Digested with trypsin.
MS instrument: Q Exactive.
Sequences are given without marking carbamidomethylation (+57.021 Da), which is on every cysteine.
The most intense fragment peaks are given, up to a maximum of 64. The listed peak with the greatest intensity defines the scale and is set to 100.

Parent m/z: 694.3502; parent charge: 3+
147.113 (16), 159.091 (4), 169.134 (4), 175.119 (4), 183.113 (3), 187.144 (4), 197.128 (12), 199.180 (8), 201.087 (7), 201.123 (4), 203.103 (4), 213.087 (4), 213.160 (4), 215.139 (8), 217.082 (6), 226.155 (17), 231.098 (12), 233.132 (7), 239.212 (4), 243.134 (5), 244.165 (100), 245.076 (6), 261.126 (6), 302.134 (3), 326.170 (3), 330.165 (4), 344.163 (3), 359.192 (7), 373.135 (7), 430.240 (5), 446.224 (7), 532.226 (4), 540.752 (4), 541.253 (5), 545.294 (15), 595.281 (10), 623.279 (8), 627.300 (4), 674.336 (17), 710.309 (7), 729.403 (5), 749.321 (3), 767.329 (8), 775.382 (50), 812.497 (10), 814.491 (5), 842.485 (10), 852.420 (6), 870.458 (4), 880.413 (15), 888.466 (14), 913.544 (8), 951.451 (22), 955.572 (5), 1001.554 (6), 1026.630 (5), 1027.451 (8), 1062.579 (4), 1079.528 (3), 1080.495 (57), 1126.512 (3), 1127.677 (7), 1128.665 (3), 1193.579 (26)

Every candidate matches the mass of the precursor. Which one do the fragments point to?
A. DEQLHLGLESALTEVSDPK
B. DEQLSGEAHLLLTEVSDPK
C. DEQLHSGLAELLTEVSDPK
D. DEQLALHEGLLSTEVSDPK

DEQLHSGLAELLTEVSDPK, choice C.

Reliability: confident
Identified fragments: 147.11 y1; 187.14 internal LT-CO; 197.13 internal LT-H2O; 201.09 internal AE; 203.10 internal TE-CO; 213.09 internal DP; 215.14 internal LT; 217.08 a2; 226.16 y2-H2O; 231.10 internal TE; 243.13 internal EL; 244.17 y2; 245.08 b2; 302.13 internal VSD; 330.17 internal TEV; 359.19 y3; 373.14 b3; 446.22 y4; 540.75 b10++; 541.25 b10++ 13C; 545.29 y5; 595.28 a5; 623.28 b5; 674.34 y6; 710.31 b6; 749.32 b7-H2O; 767.33 b7; 775.38 y7; 852.42 a8; 870.46 y8-H2O; 880.41 b8; 888.47 y8; 951.45 b9; 1001.55 y9; 1080.50 b10; 1193.58 b11